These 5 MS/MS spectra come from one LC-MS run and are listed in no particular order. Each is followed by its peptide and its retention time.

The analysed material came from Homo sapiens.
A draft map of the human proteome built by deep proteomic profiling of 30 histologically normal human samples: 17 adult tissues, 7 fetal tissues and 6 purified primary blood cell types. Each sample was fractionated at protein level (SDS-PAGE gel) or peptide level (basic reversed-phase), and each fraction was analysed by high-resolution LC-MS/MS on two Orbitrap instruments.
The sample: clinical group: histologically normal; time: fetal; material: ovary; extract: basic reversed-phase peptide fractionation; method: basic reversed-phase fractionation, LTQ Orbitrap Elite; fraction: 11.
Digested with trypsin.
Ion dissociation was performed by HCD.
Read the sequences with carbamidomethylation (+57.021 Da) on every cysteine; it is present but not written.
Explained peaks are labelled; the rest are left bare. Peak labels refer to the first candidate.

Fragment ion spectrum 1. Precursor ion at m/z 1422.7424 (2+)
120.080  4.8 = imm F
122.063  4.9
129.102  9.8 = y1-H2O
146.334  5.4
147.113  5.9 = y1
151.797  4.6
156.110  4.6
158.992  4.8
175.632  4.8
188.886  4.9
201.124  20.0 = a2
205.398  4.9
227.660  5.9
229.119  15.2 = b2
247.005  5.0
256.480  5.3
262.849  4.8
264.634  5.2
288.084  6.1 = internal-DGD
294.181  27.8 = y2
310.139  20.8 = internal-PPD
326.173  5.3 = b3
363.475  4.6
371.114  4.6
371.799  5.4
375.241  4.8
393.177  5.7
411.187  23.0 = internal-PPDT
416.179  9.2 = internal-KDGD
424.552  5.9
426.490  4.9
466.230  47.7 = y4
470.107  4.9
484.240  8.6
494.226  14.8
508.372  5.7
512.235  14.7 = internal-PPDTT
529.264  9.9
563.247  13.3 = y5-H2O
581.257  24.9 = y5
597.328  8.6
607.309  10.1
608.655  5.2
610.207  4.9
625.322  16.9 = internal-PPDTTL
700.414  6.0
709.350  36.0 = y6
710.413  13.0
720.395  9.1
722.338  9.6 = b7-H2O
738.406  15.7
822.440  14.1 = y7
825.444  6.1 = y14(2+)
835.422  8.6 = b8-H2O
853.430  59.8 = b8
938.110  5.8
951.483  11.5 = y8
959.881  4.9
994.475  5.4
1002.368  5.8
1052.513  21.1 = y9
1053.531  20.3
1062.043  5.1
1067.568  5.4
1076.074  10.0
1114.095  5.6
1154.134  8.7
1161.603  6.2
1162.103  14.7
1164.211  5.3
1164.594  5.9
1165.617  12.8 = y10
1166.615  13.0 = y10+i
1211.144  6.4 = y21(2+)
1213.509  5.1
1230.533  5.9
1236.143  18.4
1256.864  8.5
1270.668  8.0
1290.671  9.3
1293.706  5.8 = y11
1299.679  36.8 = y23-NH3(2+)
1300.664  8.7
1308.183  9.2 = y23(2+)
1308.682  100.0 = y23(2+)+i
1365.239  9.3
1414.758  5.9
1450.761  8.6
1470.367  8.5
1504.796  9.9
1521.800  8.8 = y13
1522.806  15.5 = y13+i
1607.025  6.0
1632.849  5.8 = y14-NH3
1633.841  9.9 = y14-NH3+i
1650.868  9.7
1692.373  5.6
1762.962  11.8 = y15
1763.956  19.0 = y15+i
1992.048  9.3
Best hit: DLPPDTTLLDLQNNKITEIKDGDFK picked at isotope +1 (0.90)
Eluted at 60.6 min

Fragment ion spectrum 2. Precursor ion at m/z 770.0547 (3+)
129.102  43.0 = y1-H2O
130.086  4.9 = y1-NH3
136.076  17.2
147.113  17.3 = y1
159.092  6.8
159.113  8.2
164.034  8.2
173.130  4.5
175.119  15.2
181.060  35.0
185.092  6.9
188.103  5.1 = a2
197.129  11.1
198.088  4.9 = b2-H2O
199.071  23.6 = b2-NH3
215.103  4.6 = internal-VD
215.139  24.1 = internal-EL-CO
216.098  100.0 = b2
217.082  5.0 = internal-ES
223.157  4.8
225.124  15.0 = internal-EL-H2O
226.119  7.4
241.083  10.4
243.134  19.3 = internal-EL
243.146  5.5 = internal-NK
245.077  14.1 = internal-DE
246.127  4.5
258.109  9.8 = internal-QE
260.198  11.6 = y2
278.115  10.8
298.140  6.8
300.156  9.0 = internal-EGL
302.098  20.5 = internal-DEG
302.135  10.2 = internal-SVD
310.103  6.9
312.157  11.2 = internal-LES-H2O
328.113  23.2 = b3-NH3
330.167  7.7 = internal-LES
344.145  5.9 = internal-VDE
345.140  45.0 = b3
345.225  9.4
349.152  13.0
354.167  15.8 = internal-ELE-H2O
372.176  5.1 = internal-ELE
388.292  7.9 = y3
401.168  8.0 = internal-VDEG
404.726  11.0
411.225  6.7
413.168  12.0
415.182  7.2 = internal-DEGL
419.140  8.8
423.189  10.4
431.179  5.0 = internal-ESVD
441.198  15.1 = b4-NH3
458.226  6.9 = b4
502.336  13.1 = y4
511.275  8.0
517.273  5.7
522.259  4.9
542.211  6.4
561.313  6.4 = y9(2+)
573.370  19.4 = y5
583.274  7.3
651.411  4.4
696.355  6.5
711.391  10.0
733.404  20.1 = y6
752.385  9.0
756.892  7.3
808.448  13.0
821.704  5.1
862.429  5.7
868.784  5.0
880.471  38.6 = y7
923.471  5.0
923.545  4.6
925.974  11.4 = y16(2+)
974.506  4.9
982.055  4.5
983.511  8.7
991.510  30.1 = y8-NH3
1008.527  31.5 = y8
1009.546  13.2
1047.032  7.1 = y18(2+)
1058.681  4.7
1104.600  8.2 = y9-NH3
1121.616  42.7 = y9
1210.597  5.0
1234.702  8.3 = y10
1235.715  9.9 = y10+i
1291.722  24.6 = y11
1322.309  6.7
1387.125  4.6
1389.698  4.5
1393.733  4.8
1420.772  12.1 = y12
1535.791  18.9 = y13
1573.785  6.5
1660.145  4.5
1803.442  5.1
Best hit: SQELESVDEGLLQFCANKLK (0.99)
Eluted at 61.5 min

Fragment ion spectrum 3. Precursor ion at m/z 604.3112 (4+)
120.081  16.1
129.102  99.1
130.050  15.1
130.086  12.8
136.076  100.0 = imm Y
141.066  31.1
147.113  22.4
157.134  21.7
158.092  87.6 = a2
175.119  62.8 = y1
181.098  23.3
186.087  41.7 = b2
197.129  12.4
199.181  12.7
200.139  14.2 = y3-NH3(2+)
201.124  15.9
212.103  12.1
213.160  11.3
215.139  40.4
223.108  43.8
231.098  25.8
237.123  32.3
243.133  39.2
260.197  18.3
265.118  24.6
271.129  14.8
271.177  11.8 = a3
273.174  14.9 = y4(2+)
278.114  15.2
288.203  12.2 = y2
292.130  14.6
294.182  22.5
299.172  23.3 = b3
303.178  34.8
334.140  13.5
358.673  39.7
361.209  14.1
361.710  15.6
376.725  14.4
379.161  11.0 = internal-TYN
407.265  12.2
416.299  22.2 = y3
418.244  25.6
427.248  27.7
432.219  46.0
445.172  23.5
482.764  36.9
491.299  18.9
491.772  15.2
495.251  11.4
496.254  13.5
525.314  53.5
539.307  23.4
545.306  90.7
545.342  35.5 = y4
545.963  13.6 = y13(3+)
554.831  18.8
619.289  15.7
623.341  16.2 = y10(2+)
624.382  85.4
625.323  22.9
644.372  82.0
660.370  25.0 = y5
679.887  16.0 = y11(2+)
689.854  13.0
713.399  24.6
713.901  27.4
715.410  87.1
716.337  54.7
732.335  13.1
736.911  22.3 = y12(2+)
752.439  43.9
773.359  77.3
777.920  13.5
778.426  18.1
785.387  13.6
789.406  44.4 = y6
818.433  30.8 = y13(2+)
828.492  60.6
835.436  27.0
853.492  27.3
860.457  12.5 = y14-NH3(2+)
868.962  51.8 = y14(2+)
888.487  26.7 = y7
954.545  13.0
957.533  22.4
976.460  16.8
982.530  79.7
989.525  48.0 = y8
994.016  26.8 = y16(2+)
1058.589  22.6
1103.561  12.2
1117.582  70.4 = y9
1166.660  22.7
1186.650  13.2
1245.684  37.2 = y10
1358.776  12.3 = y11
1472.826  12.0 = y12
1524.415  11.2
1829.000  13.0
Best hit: NALESYTYNIKQTVEDEKLR (0.99)
Eluted at 57.5 min

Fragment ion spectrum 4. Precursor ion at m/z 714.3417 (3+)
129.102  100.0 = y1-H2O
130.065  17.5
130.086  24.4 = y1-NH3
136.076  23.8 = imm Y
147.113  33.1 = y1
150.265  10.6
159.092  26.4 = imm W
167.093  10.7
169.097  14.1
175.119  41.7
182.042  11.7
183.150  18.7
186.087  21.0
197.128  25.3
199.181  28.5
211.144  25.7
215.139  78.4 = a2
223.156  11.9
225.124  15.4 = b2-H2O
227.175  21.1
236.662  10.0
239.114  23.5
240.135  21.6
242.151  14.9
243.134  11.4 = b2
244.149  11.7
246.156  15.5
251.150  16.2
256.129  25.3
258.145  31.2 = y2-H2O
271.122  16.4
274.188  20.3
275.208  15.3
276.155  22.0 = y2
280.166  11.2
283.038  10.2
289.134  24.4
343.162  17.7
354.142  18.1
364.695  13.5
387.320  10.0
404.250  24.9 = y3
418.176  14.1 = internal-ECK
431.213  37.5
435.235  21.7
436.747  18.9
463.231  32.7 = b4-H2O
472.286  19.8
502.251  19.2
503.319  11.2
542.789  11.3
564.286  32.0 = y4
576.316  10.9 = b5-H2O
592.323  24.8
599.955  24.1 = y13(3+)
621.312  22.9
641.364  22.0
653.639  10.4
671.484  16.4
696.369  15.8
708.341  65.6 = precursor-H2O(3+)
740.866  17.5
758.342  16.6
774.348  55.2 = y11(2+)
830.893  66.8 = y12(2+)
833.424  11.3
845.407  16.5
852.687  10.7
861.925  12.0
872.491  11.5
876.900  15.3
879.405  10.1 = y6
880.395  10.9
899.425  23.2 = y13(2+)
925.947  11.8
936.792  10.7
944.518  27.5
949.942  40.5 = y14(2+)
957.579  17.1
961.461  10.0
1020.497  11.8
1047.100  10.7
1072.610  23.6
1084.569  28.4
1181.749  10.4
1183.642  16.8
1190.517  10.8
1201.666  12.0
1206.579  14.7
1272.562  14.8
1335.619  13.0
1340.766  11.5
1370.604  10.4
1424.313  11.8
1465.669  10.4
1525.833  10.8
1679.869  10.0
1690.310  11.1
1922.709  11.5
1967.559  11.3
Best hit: ELTHIYRGEYWECKEK (0.99)
Eluted at 35.7 min

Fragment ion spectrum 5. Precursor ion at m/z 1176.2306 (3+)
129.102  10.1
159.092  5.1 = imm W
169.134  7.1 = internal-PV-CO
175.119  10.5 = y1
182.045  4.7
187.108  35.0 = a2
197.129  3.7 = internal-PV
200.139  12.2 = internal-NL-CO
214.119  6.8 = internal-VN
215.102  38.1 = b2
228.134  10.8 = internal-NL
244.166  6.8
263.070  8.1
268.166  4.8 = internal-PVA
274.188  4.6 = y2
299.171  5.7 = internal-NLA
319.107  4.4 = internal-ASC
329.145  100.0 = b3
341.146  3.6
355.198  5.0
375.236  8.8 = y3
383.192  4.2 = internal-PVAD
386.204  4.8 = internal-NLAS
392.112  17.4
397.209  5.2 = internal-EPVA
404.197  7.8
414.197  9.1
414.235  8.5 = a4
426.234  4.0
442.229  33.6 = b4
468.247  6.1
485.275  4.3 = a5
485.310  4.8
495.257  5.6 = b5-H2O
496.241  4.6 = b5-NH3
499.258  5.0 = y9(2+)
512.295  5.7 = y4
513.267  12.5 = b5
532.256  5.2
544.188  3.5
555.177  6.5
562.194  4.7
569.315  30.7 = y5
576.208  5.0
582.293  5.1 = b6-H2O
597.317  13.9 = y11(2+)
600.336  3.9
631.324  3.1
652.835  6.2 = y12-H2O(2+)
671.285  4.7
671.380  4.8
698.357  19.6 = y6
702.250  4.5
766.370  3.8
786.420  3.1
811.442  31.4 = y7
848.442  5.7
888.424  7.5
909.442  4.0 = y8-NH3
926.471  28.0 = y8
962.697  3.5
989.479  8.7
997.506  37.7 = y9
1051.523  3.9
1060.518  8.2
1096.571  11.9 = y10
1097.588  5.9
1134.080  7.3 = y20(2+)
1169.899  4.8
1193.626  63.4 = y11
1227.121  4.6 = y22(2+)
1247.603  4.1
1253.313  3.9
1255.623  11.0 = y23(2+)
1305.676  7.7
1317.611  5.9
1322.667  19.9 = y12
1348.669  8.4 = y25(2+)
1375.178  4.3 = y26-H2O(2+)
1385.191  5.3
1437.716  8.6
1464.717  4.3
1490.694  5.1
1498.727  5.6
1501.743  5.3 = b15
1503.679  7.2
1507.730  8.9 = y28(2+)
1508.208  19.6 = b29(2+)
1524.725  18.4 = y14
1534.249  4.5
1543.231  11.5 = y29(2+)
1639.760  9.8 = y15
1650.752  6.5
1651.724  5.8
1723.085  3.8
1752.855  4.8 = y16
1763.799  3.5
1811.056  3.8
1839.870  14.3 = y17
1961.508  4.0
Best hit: DVNLASCAADGSVKLWSLDSDEPVADIEGHTVR (0.99)
Probable co-eluting peptide: DM[Oxidation]EYFFGENWEEQVQCPK (2+, m/z 1176.49): y2 244.166, b2 263.070, b3 392.112, y3 404.197, y4 532.256, b4 555.177, y5 631.324, y7 888.424
Eluted at 64.4 min